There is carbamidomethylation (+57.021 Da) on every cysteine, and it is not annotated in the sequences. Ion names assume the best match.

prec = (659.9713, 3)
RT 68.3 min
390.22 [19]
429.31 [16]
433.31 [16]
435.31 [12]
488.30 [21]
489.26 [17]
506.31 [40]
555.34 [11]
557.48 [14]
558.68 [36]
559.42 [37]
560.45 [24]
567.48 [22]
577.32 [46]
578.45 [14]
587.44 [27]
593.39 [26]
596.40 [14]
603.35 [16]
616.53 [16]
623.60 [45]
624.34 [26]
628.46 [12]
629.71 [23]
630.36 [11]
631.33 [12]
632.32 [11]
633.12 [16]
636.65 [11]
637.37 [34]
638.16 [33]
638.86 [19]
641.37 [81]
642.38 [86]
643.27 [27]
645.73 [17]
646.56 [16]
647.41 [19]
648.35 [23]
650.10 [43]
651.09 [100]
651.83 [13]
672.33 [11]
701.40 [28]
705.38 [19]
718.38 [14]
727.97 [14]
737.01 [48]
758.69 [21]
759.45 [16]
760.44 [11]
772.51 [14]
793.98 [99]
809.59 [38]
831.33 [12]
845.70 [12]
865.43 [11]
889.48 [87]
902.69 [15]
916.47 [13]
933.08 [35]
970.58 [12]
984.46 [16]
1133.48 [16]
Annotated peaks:
435.31: y3
506.31: y4
577.32: y5
705.38: y6
865.43: y7
809.59: y14²⁺
889.48: y15²⁺
933.08: y16²⁺
984.46: b9
557.48: b10²⁺
637.37: b11²⁺
701.40: b12²⁺
737.01: b13²⁺
772.51: b14²⁺
902.69: b16²⁺
488.30: y4-H2O
559.42: y5-H2O
727.97: b13-H2O²⁺
578.45: y5+i
Top candidate: LSCTSNHLAECQAAM[Oxidation]LR (0.99)
Formula: C78H132N26O28S3; Error: +2.7 ppm; Share of listed intensity explained: 32%; Protein: FYVE and coiled-coil domain-containing protein 1 (FYCO1, Q9BQS8)

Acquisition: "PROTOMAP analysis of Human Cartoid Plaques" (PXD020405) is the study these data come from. Derived from Homo sapiens. Sample details: material: carotid atherosclerotic plaque tissue; clinical group: carotid atherosclerosis; method: SDS-PAGE in-gel tryptic digest, label-free LC-MS/MS; fraction: gel band 2. The enzyme used for digestion was trypsin. Fragment ions were generated by CID. Fragment tolerance: 0.5 m/z.